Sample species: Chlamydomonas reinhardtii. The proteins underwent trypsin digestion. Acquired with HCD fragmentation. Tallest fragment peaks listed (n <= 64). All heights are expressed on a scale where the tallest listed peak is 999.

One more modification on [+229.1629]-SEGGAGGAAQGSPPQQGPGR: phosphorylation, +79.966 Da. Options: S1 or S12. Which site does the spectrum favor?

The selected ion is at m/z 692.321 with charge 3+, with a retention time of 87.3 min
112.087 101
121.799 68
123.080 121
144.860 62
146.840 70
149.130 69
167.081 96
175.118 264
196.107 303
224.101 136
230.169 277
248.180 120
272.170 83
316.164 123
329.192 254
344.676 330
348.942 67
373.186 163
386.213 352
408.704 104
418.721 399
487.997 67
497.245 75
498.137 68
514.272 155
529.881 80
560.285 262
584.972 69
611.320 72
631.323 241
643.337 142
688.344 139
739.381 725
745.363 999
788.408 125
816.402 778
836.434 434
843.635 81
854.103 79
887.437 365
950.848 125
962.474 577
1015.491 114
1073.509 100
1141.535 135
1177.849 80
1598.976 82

The modification lies on S12, hence [+229.1629]-SEGGAGGAAQGS[+79.9663]PPQQGPGR. Ion evidence (b7 at 745.363, b8 at 816.402 and b9 at 887.437) fits S12, not S1.

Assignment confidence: confident
Peak identities:
m/z 112.087: R-NH3 immonium
m/z 175.118: y1
m/z 230.169: intact tag
m/z 329.192: y3
m/z 386.213: y4
m/z 418.721: y8++
m/z 497.245: y5-NH3
m/z 514.272: y5
m/z 560.285: b4
m/z 631.323: b5
m/z 688.344: b6
m/z 739.381: y7
m/z 745.363: b7
m/z 788.408: a8
m/z 816.402: b8
m/z 836.434: y8
m/z 887.437: b9
m/z 962.474: y10-H3PO4
m/z 1015.491: b10
m/z 1141.535: b12-H3PO4